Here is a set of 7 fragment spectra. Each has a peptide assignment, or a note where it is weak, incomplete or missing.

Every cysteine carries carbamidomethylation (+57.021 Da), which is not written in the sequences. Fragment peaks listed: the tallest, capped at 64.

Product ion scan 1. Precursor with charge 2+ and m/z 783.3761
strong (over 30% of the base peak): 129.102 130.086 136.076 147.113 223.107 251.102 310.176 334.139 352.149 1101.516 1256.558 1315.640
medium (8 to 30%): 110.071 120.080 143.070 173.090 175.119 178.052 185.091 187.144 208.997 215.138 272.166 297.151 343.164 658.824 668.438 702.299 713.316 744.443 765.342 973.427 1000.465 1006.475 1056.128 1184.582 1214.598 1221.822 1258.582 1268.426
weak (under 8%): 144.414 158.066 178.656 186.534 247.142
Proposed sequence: SYTITGLQPGTDYK + a sodium ion in place of a proton (+21.982 Da) (site open) (strong)
What each peak is: [(223.107, "a2"), (1101.516, "y10"), (1256.558, "b12"), (310.176, "y2"), (251.102, "b2"), (147.113, "y1"), (352.149, "b3"), (129.102, "y1-H2O"), (136.076, "imm Y"), (334.139, "b3-H2O"), (130.086, "y1-NH3"), (1315.640, "y12"), (1000.465, "y9"), (1214.598, "y11"), (215.138, "internal TI"), (187.144, "internal TI-CO"), (702.299, "y6")]

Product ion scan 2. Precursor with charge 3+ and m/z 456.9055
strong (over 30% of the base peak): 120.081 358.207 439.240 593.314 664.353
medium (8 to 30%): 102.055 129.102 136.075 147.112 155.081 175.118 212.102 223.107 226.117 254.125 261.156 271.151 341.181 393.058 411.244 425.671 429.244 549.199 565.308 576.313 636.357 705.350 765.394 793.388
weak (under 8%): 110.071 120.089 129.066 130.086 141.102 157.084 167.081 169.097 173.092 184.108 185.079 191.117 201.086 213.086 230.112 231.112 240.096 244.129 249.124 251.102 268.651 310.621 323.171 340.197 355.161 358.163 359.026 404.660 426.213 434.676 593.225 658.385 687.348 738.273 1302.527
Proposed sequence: NRPAPGAEFAPNK (very strong)
Elemental formula: C60H93N19O18 | Theoretical neutral mass: 1367.6946 Da | Error: +0.1 ppm | Termini: one end was not made by the enzyme
What each peak is: [(358.207, "y3"), (593.314, "b6"), (439.240, "b4"), (120.081, "imm F"), (664.353, "b7"), (212.102, "internal PN"), (129.102, "y1-H2O"), (636.357, "a7"), (411.244, "a4"), (102.055, "imm E"), (429.244, "y4"), (793.388, "b8"), (576.313, "y5"), (261.156, "y2"), (271.151, "b2"), (155.081, "internal PG"), (765.394, "a8"), (254.125, "b2-NH3"), (341.181, "y3-NH3"), (147.112, "y1"), (226.117, "internal APG"), (705.350, "y6"), (173.092, "internal AE-CO"), (130.086, "y1-NH3"), (169.097, "internal PA"), (323.171, "internal PAPG"), (184.108, "internal PN-CO"), (129.066, "internal GA"), (340.197, "y3-H2O"), (687.348, "y6-H2O"), (201.086, "internal AE"), (244.129, "y2-NH3"), (141.102, "internal PA-CO"), (268.651, "b5 2+"), (355.161, "internal PGAE")]

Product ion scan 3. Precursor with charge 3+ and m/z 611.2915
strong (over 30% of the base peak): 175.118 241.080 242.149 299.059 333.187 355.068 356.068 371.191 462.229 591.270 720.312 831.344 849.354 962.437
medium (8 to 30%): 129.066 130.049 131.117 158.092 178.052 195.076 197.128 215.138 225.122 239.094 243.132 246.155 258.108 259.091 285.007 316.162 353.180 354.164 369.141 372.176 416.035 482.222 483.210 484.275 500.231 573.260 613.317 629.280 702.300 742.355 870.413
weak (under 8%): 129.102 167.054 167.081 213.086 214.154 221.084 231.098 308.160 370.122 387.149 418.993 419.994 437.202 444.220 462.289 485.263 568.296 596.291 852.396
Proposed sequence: IQELEEQLEEEESAR (very strong)
Elemental formula: C75H122N20O33 | Theoretical neutral mass: 1830.8483 Da | Error: +2.4 ppm | Termini: one end was not made by the enzyme
What each peak is: [(849.354, "y7"), (720.312, "y6"), (591.270, "y5"), (371.191, "b3"), (462.229, "y4"), (333.187, "y3"), (962.437, "y8"), (241.080, "internal EE-H2O"), (831.344, "y7-H2O"), (242.149, "b2"), (175.118, "y1"), (243.132, "internal EL"), (259.091, "internal EE"), (258.108, "internal QE"), (613.317, "b5"), (702.300, "y6-H2O"), (500.231, "internal QELE"), (870.413, "b7"), (372.176, "internal ELE"), (354.164, "b3-NH3"), (225.122, "b2-NH3"), (484.275, "b4"), (215.138, "internal EL-CO"), (742.355, "b6"), (246.155, "y2"), (158.092, "y1-NH3"), (369.141, "internal EEQ-H2O"), (353.180, "b3-H2O"), (573.260, "y5-H2O"), (316.162, "y3-NH3"), (387.149, "internal EEQ"), (444.220, "y4-H2O"), (214.154, "a2"), (231.098, "internal EE-CO"), (596.291, "b5-NH3")]

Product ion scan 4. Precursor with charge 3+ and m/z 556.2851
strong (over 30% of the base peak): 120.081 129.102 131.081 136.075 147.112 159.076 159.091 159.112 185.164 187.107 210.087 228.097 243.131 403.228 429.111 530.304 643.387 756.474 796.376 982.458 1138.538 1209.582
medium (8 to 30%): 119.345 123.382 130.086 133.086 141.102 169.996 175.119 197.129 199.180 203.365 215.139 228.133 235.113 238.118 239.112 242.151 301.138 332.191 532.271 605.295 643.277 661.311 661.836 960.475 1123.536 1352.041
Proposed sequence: GTSVIAGVWLEEAGQK with a sodium ion in place of a proton (+21.982 Da); the site is not settled (strong)
What each peak is: [(159.091, "imm W"), (1209.582, "y11"), (129.102, "y1-H2O"), (982.458, "y8"), (131.081, "a2"), (1138.538, "y10"), (159.076, "b2"), (147.112, "y1"), (796.376, "y7"), (403.228, "y4"), (228.097, "b3-H2O"), (661.836, "y12 2+"), (130.086, "y1-NH3"), (332.191, "y3"), (242.151, "internal IAG"), (605.295, "y11 2+"), (228.133, "internal AGV"), (532.271, "y5")]

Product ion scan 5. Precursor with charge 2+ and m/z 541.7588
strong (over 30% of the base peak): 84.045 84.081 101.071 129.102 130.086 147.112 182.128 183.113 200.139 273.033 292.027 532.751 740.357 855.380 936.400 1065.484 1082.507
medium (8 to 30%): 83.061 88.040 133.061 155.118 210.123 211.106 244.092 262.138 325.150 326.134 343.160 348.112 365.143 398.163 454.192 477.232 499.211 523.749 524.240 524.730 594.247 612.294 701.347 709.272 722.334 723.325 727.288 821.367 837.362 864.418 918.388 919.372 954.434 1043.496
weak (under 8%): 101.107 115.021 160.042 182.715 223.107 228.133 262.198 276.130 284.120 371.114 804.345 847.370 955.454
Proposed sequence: QVDQLTNDK, carrying a sodium ion in place of a proton (+21.982 Da) at an undetermined site (strong)
What each peak is: [(855.380, "y7"), (936.400, "b8"), (84.081, "imm K-NH3"), (200.139, "a2"), (532.751, "parent-H2O 2+"), (130.086, "y1-NH3"), (101.071, "a1"), (147.112, "y1"), (84.045, "imm Q-NH3"), (129.102, "y1-H2O"), (1082.507, "parent"), (740.357, "y6"), (918.388, "b8-H2O"), (499.211, "y4"), (919.372, "b8-NH3"), (210.123, "b2-H2O"), (88.040, "imm D"), (326.134, "b3-NH3"), (454.192, "b4-NH3"), (211.106, "b2-NH3"), (244.092, "internal DQ"), (837.362, "y7-H2O"), (612.294, "y5"), (325.150, "b3-H2O"), (398.163, "y3"), (723.325, "y6-NH3"), (343.160, "b3"), (284.120, "y2"), (228.133, "b2"), (101.107, "imm K")]

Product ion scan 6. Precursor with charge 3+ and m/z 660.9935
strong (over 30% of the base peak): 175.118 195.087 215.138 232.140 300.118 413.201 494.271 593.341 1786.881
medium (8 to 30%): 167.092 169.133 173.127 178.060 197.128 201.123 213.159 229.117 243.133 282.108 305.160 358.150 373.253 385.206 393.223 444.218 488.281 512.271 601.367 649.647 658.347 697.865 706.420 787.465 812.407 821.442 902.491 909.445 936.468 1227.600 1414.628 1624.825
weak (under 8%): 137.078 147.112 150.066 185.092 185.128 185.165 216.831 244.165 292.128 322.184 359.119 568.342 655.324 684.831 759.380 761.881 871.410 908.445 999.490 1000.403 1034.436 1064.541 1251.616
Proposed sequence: GHYTEGAELVDSVLDVVR plus a sodium ion in place of a proton (+21.982 Da), site not determined (strong)
What each peak is: [(1786.881, "y16"), (195.087, "b2"), (175.118, "y1"), (373.253, "y3"), (167.092, "a2"), (812.407, "y15 2+"), (512.271, "y9 2+"), (787.465, "y7"), (601.367, "y5"), (488.281, "y4"), (358.150, "b3"), (761.881, "y14 2+"), (655.324, "parent-NH3 3+")]

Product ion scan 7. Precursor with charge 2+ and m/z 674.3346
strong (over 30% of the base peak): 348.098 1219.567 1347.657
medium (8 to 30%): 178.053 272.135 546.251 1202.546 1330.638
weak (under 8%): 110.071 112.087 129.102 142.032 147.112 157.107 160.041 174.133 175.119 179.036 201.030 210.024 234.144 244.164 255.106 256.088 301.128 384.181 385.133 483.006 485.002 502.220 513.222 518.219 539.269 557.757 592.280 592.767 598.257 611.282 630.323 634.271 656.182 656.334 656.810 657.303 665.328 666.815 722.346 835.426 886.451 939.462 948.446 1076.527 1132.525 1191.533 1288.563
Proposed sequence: RDHALLEEQSK with a sodium ion in place of a proton (+21.982 Da) (unlocalised) (weak)
What each peak is: [(1347.657, "parent"), (272.135, "b2"), (1076.527, "y9"), (665.328, "parent-H2O 2+"), (835.426, "b7"), (147.112, "y1"), (255.106, "b2-NH3"), (129.102, "y1-H2O"), (513.222, "y4"), (110.071, "imm H"), (112.087, "imm R-NH3"), (939.462, "y8"), (557.757, "b9 2+"), (592.280, "b10-H2O 2+"), (1191.533, "y10"), (234.144, "y2"), (592.767, "b10-NH3 2+")]

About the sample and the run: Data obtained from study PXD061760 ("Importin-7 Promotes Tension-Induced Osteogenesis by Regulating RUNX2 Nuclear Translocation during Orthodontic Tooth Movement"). Origin (species): Rattus norvegicus. Proteins were cut into peptides with trypsin. Mass spectrometer used: Q Exactive. The software merged each recognised isotope cluster into one peak at charge 1.